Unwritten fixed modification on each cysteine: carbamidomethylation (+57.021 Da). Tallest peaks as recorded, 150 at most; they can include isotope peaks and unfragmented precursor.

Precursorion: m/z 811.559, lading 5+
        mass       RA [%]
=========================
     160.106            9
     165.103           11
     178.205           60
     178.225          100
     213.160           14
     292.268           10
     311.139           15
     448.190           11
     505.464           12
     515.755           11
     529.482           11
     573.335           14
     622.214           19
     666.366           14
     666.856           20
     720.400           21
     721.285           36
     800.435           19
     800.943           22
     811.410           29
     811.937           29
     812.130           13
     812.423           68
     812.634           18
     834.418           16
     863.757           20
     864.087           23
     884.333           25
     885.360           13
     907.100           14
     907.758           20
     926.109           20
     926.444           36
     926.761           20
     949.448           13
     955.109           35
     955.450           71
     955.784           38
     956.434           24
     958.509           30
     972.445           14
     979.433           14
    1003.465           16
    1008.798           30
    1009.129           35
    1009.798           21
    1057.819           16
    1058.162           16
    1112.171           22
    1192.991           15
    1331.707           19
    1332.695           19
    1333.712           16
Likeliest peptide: CMMQAVYFCSGMDNDFHHYGLASPIYTHFTSPIR
Confidence: 90%
Calculated monoisotopic mass: 4052.7565 Da | Cleavages seen: 10 of 33 | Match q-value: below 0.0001 | Protein: Exosome complex exonuclease RRP44 (DIS3, Q9Y2L1) | Species: Homo sapiens
Peak assignments: 955.450 -> y25^3+i, 955.784 -> y25^3+2i, 721.285 -> b6, 926.444 -> y24^3+i, 955.109 -> y25^3, 958.509 -> y8, 884.333 -> b7, 720.400 -> y6, 926.109 -> y24^3, 622.214 -> b5, 1331.707 -> y11, 666.366 -> y11^2, 573.335 -> y5, 907.100 -> y23^3

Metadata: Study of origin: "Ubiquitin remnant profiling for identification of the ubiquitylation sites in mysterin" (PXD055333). Derived from Homo sapiens. Recorded for this sample: strain: HEK293T; material: cells; genotype: mysterin RING finger mutant (H4014N) overexpression; extract: K-ε-GG ubiquitin remnant peptide enrichment. Digest: trypsin. Data were collected with HCD fragmentation on Orbitrap Fusion Lumos.